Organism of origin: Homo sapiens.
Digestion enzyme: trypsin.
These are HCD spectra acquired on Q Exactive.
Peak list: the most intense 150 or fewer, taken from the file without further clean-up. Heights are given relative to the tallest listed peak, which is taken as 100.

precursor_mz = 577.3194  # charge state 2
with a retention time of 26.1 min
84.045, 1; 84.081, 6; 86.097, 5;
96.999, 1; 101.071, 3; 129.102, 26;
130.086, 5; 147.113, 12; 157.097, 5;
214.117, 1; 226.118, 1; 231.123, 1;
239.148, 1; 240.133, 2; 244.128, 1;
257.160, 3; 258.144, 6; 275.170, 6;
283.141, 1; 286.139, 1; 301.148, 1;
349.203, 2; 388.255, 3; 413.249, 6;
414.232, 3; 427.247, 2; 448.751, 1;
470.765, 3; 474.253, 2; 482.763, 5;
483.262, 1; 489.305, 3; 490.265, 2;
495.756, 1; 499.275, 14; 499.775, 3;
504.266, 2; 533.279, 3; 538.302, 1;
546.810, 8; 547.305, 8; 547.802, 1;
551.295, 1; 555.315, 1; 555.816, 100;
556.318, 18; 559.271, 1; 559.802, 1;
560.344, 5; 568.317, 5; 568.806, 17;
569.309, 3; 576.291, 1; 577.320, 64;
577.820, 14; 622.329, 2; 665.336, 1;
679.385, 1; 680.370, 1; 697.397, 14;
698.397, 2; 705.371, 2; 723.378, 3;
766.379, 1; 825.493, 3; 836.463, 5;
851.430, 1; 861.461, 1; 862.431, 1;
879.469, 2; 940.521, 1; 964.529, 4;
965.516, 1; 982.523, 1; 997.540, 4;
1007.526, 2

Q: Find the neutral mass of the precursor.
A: 1152.624 Da, where the mass equals 2 times (m/z − 1.00728).

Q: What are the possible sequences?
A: (carb)-LGDKHATLQK
Match confidence: very likely, 90%

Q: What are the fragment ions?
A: 84.05 is imm(Q-17), 84.08 is imm(K-17), 86.10 is imm(L/I), 101.07 is imm(Q), 129.10 is a1, 130.09 is y1-17, 147.11 is y1, 157.10 is b1, 214.12 is b2, 244.13 is internal-DK, 257.16 is y2-18, 258.14 is y2-17, 275.17 is y2, 301.15 is a3, 349.20 is y6^2, 388.26 is y3, 413.25 is y7^2, 414.23 is internal-ATLQ, 470.77 is y8^2, 489.31 is y4, 490.27 is y9-18^2, 495.76 is b9-17^2, 499.28 is y9^2, 499.78 is y9^2 iso1, 504.27 is b9^2, 560.34 is y5, 568.32 is p-18^2, 568.81 is p-17^2, 569.31 is p-17^2 iso1, 577.32 is p^2, 577.82 is p^2 iso1, 665.34 is b6, 679.39 is y6-18, 680.37 is y6-17, 697.40 is y6, 698.40 is y6 iso1, 766.38 is b7, 825.49 is y7, 861.46 is b8-18, 879.47 is b8, 940.52 is y8, 997.54 is y9, 1007.53 is b9